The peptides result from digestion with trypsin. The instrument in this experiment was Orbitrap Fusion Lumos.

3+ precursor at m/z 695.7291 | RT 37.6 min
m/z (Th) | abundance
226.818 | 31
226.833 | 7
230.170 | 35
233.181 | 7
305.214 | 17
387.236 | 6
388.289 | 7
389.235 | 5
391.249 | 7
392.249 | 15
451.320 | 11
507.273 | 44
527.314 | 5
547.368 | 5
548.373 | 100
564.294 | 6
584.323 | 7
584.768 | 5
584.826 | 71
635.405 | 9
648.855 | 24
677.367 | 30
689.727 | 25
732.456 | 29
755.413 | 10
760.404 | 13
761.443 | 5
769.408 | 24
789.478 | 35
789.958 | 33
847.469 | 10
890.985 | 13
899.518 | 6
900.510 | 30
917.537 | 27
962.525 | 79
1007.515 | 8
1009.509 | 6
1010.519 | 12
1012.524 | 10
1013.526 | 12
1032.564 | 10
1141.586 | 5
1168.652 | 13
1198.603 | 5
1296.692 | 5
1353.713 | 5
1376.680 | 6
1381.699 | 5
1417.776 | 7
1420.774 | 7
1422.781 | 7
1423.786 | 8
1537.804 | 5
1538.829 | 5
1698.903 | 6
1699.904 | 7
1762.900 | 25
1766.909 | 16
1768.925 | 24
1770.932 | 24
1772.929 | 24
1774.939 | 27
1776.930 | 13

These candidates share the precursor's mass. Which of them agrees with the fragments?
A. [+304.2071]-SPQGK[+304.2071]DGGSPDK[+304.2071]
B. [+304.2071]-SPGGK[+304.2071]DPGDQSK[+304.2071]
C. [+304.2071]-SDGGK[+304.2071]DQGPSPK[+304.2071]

Answer: C

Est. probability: 0.99
Peaks accounted for: 548.373 = y2+; 584.826 = b6++; 507.273 = b2+; 789.478 = y5+; 789.958 = y10++; 677.367 = b8++; 900.510 = y6-NH3+; 732.456 = y4+; 917.537 = y6+; 689.727 = precursor-H2O+++; 769.408 = b10++; 648.855 = b7++; 305.214 = cleaved tag; 392.249 = b1+; 760.404 = b10-H2O++; 1168.652 = b6+; 451.320 = y1+; 1032.564 = y7+; 847.469 = y11++; 635.405 = y3+; 564.294 = b3+; 899.518 = y6-H2O+; 527.314 = b5++; 1353.713 = b8+; 761.443 = y9++; 1296.692 = b7+; 1537.804 = b10+